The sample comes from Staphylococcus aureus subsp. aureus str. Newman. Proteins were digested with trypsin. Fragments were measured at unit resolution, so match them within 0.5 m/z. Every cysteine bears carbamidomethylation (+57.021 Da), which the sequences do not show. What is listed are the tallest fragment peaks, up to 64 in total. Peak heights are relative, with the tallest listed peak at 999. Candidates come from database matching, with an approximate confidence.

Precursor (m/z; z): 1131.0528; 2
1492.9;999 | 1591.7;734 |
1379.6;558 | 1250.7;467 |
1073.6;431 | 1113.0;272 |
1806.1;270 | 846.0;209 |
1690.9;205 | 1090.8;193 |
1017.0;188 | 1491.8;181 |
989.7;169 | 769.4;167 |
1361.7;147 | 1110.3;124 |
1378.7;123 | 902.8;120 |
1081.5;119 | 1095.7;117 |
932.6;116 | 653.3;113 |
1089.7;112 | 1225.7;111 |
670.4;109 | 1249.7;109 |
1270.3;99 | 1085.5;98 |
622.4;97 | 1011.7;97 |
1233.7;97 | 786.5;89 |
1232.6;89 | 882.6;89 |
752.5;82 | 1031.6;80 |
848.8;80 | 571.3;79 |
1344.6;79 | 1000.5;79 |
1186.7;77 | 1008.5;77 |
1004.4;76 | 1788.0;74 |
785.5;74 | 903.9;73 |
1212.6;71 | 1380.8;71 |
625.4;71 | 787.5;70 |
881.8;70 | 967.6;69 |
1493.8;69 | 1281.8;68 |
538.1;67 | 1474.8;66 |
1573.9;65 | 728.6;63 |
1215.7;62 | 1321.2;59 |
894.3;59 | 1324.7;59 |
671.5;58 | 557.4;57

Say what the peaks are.
b5 571.3, y5 622.4, b6-NH3 653.3, b6 670.4, b6 13C 671.5, b7-NH3 752.5, b7 769.4, y6 785.5, y14++ 846.0, b8 882.6, y7 932.6, y8 989.7, b9 1011.7, y17++ 1017.0, y18++ 1073.6, y9 1090.8, y10-H2O 1232.6, y10-NH3 1233.7, y10 1250.7, y11-H2O 1361.7, y11 1379.6, y11 13C 1380.8, y12-H2O 1474.8, y12 1492.9, y12 13C 1493.8, y13-H2O 1573.9, y13 1591.7, y14 1690.9, y15-H2O 1788.0, y15 1806.1

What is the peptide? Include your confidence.
#1 DLNIDVVLECTGFYTDK(+8.01)DK(+8.01), confident

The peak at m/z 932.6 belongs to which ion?
What appears at m/z 932.6 is y7, namely the last 7 residues (FYTDKDK), charge 1+.

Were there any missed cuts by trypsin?
None were missed.

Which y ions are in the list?
y5, y6, y7, y8, y9, y10, y11, y12, y13, y14, y15, y17 and y18.

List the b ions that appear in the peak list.
b5, b6, b7, b8 and b9.